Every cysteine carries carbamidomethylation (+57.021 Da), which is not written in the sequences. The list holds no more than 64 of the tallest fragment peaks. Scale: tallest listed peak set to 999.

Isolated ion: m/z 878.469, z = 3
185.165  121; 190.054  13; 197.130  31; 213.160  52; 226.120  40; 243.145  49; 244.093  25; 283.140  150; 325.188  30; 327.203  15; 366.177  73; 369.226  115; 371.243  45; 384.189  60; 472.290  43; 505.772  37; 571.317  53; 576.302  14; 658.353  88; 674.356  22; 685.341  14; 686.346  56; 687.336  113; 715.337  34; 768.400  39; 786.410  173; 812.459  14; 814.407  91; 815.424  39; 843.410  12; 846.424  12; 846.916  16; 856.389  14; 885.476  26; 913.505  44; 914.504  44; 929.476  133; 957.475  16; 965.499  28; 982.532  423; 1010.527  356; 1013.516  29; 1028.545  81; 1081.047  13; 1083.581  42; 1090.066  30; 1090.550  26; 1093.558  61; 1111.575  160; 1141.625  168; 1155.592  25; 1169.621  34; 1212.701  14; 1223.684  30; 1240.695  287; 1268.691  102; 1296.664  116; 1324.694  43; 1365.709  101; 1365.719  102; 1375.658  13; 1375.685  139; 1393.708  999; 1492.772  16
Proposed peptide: LVNKPPYTLDVPGQT[Formyl]PVQGETPVR (85%); alternatively something else (15%)
Elemental formula: C118H189N31O37
Monoisotopic mass: 2632.3861 Da
Share of listed intensity explained: 66%
Bond coverage: 15 of 23
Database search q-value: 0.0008
Protein: AMP-dependent synthetase/ligase domain-containing protein (SMACR_01764, A0A8S9A0U6)
Residues: 12-35
Precursor neutral mass: 2632.385 Da
Stretches of unproven order: L1-V2, P5-Y7, L9-D10, G13-Q14, G19-E20, P22-R24
Fragment annotation:
185.165  121 "a2"; 190.054  13 "?"; 197.130  31 "int(VP)"; 213.160  52 "b2"; 226.120  40 "?"; 243.145  49 "int(NK)"; 244.093  25 "?"; 283.140  150 "int(PGQ)"; 325.188  30 "int(PVQ)"; 327.203  15 "b3"; 366.177  73 "?"; 369.226  115 "?"; 371.243  45 "y3"; 384.189  60 "?"; 472.290  43 "y4"; 505.772  37 "?"; 571.317  53 "b10^2"; 576.302  14 "?"; 658.353  88 "y6"; 674.356  22 "?"; 685.341  14 "?"; 686.346  56 "?"; 687.336  113 "int(PPYTLD)"; 715.337  34 "?"; 768.400  39 "y7-H2O"; 786.410  173 "y7"; 812.459  14 "b7"; 814.407  91 "?"; 815.424  39 "?"; 843.410  12 "?"; 846.424  12 "?"; 846.916  16 "?"; 856.389  14 "?"; 885.476  26 "y8"; 913.505  44 "b8"; 914.504  44 "b8+i"; 929.476  133 "?"; 957.475  16 "?"; 965.499  28 "y9-NH3"; 982.532  423 "y9"; 1010.527  356 "?"; 1013.516  29 "?"; 1028.545  81 "?"; 1081.047  13 "y20-H2O^2"; 1083.581  42 "?"; 1090.066  30 "y20^2"; 1090.550  26 "?"; 1093.558  61 "y10-H2O"; 1111.575  160 "y10"; 1141.625  168 "b10"; 1155.592  25 "?"; 1169.621  34 "?"; 1212.701  14 "a11"; 1223.684  30 "?"; 1240.695  287 "b11"; 1268.691  102 "?"; 1296.664  116 "y12"; 1324.694  43 "?"; 1365.709  101 "?"; 1365.719  102 "?"; 1375.658  13 "?"; 1375.685  139 "y13-H2O"; 1393.708  999 "y13"; 1492.772  16 "y14"

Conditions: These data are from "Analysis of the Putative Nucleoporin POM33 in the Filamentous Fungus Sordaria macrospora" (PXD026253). The sample is from Sordaria macrospora. The sample: material: mycelium; medium: biomalt maize medium (BMM), liquid; time: 3 days growth; extract: anti-TagRFP-T pulldown, in-gel tryptic digest. Peptides were produced with trypsin as the protease. Mass spectrometer used: Q Exactive HF. These are deconvoluted peaks, so an ion of higher charge, the precursor included, can appear at its 1+ m/z.